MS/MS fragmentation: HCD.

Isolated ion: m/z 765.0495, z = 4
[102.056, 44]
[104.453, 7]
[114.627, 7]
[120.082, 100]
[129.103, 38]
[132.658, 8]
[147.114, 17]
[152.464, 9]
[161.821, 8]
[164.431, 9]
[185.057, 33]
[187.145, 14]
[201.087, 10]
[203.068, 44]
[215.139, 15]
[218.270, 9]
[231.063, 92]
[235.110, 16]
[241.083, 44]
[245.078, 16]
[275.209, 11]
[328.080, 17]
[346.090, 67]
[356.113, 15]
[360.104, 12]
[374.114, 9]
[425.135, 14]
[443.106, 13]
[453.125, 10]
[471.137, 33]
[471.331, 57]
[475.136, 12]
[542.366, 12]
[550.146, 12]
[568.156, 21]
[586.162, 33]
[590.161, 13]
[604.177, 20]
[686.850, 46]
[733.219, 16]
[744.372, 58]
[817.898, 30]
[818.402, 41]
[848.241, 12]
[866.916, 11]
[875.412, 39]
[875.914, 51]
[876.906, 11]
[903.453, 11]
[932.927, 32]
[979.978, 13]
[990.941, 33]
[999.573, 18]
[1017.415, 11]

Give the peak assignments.
147.114 [y1], 275.209 [y2], 471.331 [y4], 542.366 [y5], 999.573 [y9], 686.850 [y12^2], 744.372 [y13^2], 817.898 [y14^2], 875.412 [y15^2], 932.927 [y16^2], 374.114 [b3], 604.177 [b5], 733.219 [b6], 848.241 [b7], 129.103 [y1-18], 866.916 [y15-17^2], 241.083 [b2-18], 356.113 [b3-18], 471.137 [b4-18], 586.162 [b5-18], 102.056 [a1], 201.087 [int(EA)], 203.068 [int(DD-28)], 231.063 [int(DD)], 245.078 [int(ED)], 346.090 [int(DDD)], 360.104 [int(EDD)], 120.082 [immonium F], 818.402 [y14^2+i], 875.914 [y15^2+i]

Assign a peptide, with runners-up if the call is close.
EEDDDEDDDDDDFDDEEAEEKAPVKK [almost certain]

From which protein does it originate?
Nucleophosmin (NPM1, P06748), residues 169 to 194.

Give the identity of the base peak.
What appears at m/z 120.082 is immonium F, namely the immonium ion of phenylalanine.

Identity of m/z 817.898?
The signal at m/z 817.898 corresponds to y14^2, namely the last 14 residues (FDDEEAEEKAPVKK), charge 2+.

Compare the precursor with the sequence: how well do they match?
Against the calculated m/z of 765.0457, the error is +4.9 ppm.